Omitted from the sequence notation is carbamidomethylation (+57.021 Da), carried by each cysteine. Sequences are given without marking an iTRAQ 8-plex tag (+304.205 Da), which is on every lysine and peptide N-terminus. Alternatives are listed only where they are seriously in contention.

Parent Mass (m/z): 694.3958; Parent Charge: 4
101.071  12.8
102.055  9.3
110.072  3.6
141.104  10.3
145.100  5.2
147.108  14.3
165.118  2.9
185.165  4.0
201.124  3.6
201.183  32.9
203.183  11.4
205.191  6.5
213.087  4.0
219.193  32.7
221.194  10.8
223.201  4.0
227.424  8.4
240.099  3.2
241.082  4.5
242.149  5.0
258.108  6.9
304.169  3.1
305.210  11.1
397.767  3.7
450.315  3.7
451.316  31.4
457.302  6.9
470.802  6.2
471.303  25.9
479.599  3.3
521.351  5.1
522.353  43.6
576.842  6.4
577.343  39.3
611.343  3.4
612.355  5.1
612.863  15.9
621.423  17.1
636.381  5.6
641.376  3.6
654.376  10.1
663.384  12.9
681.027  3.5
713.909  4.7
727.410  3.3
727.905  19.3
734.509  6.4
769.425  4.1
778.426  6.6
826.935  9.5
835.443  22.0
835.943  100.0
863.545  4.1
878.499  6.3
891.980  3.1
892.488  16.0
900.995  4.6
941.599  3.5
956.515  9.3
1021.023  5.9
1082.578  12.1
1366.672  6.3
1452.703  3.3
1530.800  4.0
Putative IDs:
* GKFPDATETDLQELVAK	0.99
Mods: only the fixed ones
Calculated monoisotopic mass: 2773.5630 Da
Bond coverage: 14 of 16
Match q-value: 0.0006
Measured neutral mass: 2773.554 Da
Order not fixed by the main ion series: G1-K2, P4-D5
Peak labels:
101.07	Imm-Q
102.06	Imm-E
213.09	int(PD)
242.15	int(LQ)
258.11	int(QE)
305.21	tag ion
397.77	b2²⁺
451.32	y1
471.30	b3²⁺
522.35	y2
577.34	b5²⁺
612.86	b6²⁺
621.42	y3
654.38	b7-H2O²⁺
663.38	b7²⁺
727.91	b8²⁺
734.51	y4
769.43	b9-H2O²⁺
778.43	b9²⁺
826.94	b10-H2O²⁺
835.94	b10²⁺
863.55	y5
892.49	b11²⁺
941.60	b3
956.52	b12²⁺
1021.02	b13²⁺

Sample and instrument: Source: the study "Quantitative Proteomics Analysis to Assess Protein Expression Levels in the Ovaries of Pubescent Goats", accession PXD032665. The sample material stems from Capra hircus. Recorded for this sample: strain: Anhui white goat; material: ovary; itraq mix: prepubertal and pubertal ovaries. Digestion: trypsin. Instrument used: Q Exactive HF.